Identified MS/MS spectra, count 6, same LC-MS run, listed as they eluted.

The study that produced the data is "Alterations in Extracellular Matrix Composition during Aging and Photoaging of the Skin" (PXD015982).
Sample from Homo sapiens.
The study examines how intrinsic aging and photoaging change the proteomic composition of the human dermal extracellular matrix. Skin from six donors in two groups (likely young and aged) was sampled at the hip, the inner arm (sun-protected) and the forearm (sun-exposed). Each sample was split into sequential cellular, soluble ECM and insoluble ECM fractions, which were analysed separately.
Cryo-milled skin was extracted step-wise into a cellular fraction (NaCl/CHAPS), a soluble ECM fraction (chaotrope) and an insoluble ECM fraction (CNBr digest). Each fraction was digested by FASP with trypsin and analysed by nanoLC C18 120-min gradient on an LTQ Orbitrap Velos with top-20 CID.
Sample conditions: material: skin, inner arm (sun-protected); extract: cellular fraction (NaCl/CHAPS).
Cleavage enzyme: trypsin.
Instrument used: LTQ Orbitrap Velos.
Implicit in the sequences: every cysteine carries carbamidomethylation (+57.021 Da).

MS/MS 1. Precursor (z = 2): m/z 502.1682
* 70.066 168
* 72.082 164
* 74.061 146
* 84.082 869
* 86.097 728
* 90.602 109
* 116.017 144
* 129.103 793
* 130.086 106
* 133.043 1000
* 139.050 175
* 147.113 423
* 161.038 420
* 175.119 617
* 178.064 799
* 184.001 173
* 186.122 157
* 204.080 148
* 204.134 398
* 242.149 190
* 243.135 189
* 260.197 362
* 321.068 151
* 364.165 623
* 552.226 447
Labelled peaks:
147.113	y(1)
204.134	y(2)
364.165	y(3)
552.226	y(5)
321.068	b(2)
129.103	y(1)-H2O
130.086	y(1)-NH3
186.122	y(2)-H2O
133.043	a(1)
84.082	immonium K-NH3
What it could be:
  CCMGMCGK (prob. 99%)
Modifications: only the fixed ones; Precursor mass error: +0.5 ppm; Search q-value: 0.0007; From protein: Antileukoproteinase (SLPI, P03973); Measured neutral mass: 1002.322 Da

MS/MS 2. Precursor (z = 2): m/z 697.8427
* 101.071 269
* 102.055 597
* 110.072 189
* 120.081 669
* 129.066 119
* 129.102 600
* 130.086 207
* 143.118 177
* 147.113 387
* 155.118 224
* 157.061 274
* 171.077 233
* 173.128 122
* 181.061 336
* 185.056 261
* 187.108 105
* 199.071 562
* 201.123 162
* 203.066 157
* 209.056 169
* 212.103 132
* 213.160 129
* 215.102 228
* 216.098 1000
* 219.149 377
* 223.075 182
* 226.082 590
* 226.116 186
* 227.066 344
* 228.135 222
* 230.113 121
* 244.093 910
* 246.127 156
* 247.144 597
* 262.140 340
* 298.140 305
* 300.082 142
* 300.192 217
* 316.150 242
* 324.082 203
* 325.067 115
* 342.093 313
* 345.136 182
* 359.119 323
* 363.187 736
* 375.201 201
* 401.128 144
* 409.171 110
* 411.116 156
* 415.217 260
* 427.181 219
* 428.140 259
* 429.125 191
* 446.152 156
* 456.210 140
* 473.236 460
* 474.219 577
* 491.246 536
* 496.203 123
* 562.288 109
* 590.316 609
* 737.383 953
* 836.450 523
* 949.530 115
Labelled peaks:
147.113	y(1)
262.140	y(2)
363.187	y(3)
491.246	y(4)
590.316	y(5)
737.383	y(6)
836.450	y(7)
949.530	y(8)
244.093	b(2)
359.119	b(3)
446.152	b(4)
129.102	y(1)-H2O
130.086	y(1)-NH3
473.236	y(4)-H2O
474.219	y(4)-NH3
226.082	b(2)-H2O
227.066	b(2)-NH3
342.093	b(3)-NH3
428.140	b(4)-H2O
429.125	b(4)-NH3
216.098	a(2)
173.128	internal-SL-CO
185.056	internal-DS-H2O
201.123	internal-SL
203.066	internal-DS
212.103	internal-QT-H2O
213.160	internal-LV
219.149	internal-VF-CO
228.135	internal-VQ
230.113	internal-QT
247.144	internal-VF
298.140	internal-DSL-H2O
300.192	internal-SLV
316.150	internal-DSL
375.201	internal-FVQ
415.217	internal-DSLV
101.071	immonium Q
102.055	immonium E
120.081	immonium F
What it could be:
  NEDSLVFVQTDK (prob. 99%)
Modifications: none; Precursor mass error: -1.2 ppm; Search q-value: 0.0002; From protein: Alpha-2-macroglobulin (A2M, P01023); Measured neutral mass: 1393.671 Da

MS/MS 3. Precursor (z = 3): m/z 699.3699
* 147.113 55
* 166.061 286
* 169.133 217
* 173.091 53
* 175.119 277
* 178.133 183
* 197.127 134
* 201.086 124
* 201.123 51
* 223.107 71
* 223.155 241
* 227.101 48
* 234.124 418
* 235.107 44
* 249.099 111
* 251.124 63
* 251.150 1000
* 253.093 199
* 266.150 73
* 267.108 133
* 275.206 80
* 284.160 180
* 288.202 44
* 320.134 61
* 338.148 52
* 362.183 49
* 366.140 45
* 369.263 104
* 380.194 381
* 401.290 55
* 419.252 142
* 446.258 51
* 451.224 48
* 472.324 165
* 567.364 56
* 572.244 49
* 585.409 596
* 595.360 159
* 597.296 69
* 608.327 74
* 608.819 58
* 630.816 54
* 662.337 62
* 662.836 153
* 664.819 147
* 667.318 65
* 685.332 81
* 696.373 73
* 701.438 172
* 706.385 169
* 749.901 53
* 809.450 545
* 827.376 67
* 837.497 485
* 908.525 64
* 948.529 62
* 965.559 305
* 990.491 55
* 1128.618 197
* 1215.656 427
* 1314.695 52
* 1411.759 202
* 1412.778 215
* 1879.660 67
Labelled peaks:
175.119	y(1)
288.202	y(2)
401.290	y(3)
472.324	y(4)
585.409	y(5)
837.497	y(7)
419.252	y(7)++
965.559	y(8)
1128.618	y(9)
1215.656	y(10)
608.327	y(10)++
1314.695	y(11)
1411.759	y(12)
706.385	y(12)++
749.901	y(13)++
251.150	b(2)
380.194	b(3)
451.224	b(4)
685.332	b(6)
948.529	y(8)-NH3
362.183	b(3)-H2O
667.318	b(6)-H2O
223.155	a(2)
169.133	internal-PV-CO
173.091	internal-EA-CO
197.127	internal-PV
201.086	internal-EA
235.107	internal-FS
249.099	internal-HE-H2O
253.093	internal-HD
266.150	internal-SPV-H2O
267.108	internal-HE
284.160	internal-SPV
320.134	internal-HEA-H2O
338.148	internal-HEA
What it could be:
  LHEAFSPVSYQHDLALLR (prob. 99%)
Modifications: none; Precursor mass error: +1.3 ppm; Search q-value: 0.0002; From protein: Coagulation factor XII (F12, P00748); Measured neutral mass: 2095.088 Da

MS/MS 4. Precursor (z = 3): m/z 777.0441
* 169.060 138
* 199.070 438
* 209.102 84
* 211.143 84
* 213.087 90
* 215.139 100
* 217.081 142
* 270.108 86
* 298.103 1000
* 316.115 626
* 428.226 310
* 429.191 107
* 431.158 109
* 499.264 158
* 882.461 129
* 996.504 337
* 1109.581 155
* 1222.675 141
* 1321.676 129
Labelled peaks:
428.226	y(4)
499.264	y(5)
882.461	y(8)
996.504	y(9)
1109.581	y(10)
1222.675	y(11)
316.115	b(3)
169.060	b(2)-H2O
298.103	b(3)-H2O
199.070	internal-SE-H2O
215.139	internal-TL
217.081	internal-SE
What it could be:
  (ac)-GSELETAM(ox)ETLINVFHAHSGK (prob. 90%)
Modifications: acetylation on the N-terminus and oxidation on M8; Precursor mass error: +2.1 ppm; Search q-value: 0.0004; From protein: Protein S100-A1 (S100A1, P23297); Measured neutral mass: 2328.110 Da

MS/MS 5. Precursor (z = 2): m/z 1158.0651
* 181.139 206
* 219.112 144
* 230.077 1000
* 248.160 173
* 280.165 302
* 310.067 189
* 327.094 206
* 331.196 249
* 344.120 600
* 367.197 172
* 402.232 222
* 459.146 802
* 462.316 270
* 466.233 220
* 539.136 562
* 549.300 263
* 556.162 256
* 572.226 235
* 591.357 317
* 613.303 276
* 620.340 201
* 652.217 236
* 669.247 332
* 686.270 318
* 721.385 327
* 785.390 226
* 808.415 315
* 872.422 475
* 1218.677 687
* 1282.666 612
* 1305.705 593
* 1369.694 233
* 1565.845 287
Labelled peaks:
248.160	y(2)
466.233	y(4)
613.303	y(5)
785.390	y(7)
872.422	y(8)
1282.666	y(12)
1369.694	y(13)
230.077	b(2)
344.120	b(3)
459.146	b(4)
686.270	b(6)
331.196	y(3)-CH4SO
402.232	y(4)-CH4SO
549.300	y(5)-CH4SO
620.340	y(6)-CH4SO
721.385	y(7)-CH4SO
808.415	y(8)-CH4SO
1218.677	y(12)-CH4SO
1305.705	y(13)-CH4SO
327.094	b(3)-NH3
556.162	b(5)-NH3
669.247	b(6)-NH3
219.112	internal-AF
What it could be:
  NDNDNIFLSPLSISTAFAM(ox)TK (prob. 99%)
Modifications: oxidation on M19; Precursor mass error: +0.2 ppm; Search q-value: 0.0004; From protein: Antithrombin-III (SERPINC1, P01008); Measured neutral mass: 2314.116 Da

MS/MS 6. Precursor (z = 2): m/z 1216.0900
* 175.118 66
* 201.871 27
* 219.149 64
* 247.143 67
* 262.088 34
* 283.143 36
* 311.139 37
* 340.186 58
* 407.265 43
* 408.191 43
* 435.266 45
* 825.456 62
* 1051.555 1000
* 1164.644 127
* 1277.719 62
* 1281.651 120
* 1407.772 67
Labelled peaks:
175.118	y(1)
435.266	y(3)
825.456	y(6)
1051.555	y(8)
1164.644	y(9)
1277.719	y(10)
247.143	b(2)
219.149	a(2)
340.186	internal-IPE
408.191	internal-FIM(ox)
What it could be:
  VFIM(ox)DNCEELIPEYLNFIR (prob. 90%)
Modifications: oxidation on M4; Precursor mass error: +2.3 ppm; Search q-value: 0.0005; From protein: Heat shock protein HSP 90-alpha (HSP90AA1, P07900); Measured neutral mass: 2430.165 Da